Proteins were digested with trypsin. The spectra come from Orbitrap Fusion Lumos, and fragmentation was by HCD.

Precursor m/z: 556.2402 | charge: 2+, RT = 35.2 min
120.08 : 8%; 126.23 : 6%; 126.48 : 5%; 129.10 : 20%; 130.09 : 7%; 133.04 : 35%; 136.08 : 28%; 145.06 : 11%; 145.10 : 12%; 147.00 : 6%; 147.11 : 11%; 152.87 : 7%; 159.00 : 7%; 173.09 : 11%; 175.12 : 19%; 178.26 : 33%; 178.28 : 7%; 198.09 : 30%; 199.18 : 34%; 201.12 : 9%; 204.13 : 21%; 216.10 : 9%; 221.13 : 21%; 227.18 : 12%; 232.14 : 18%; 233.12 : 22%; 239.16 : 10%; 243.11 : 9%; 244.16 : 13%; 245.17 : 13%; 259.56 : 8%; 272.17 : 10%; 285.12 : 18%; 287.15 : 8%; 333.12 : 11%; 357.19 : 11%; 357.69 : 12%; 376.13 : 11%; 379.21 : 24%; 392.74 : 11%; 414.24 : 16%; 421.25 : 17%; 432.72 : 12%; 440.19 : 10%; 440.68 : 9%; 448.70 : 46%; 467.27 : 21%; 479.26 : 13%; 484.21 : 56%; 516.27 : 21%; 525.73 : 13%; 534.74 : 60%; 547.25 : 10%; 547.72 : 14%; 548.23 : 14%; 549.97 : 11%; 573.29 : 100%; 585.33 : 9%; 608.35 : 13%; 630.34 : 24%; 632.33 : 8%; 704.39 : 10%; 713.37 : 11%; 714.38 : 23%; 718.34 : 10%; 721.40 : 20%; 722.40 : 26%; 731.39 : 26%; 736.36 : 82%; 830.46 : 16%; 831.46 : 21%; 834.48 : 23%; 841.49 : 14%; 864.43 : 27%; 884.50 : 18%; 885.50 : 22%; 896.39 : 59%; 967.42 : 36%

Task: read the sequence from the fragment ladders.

At charge 2+, a precursor m/z of 556.2402 gives a neutral mass of 1110.466 Da.

Take water plus a proton (19.018) as the start and read the y series from the C-terminus:
y1 175.12: +156.10 = R
y2 232.14: +57.02 = G
y3 379.21: +147.07 = F
y4 516.27: +137.06 = H
y5 573.29: +57.02 = G
y6 736.36: +163.07 = Y
y7 896.39: +160.03 = C(+57.02)
y8 967.42: +71.03 = A
Gap between the last y ion and the whole peptide (MH+): 144.05 = a gap that could be G + S

b ions: N-terminus first, starting mass one proton (1.007):
b? 145.06: +144.05 = a gap that could be G + S
b? 216.10: +71.04 = A
b? 376.13: +160.03 = C(+57.02)

That gives <144.05>AC(cam)YGHFGR; these steps do not settle the rest.

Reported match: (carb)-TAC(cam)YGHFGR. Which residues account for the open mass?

The gap of 144.05 is (carb)-T, calculated 144.053.
Its calculated mass is 1110.467 Da, and the precursor gives 1110.466.

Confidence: 0.90
Labelled peaks:
| m/z | ion |
|---|---|
| 175.12 | y1 |
| 232.14 | y2 |
| 379.21 | y3 |
| 516.27 | y4 |
| 573.29 | y5 |
| 287.15 | y5 2+ |
| 736.36 | y6 |
| 896.39 | y7 |
| 448.70 | y7 2+ |
| 967.42 | y8 |
| 484.21 | y8 2+ |
| 145.06 | b1 |
| 216.10 | b2 |
| 376.13 | b3 |
| 440.68 | b7 2+ |
| 440.19 | y7-NH3 2+ |
| 198.09 | b2-H2O |
| 547.72 | precursor-NH3 2+ |
| 120.08 | Imm-F |
| 133.04 | Imm-C(cam) |
| 136.08 | Imm-Y |
| 548.23 | precursor-NH3 2+ M+1 |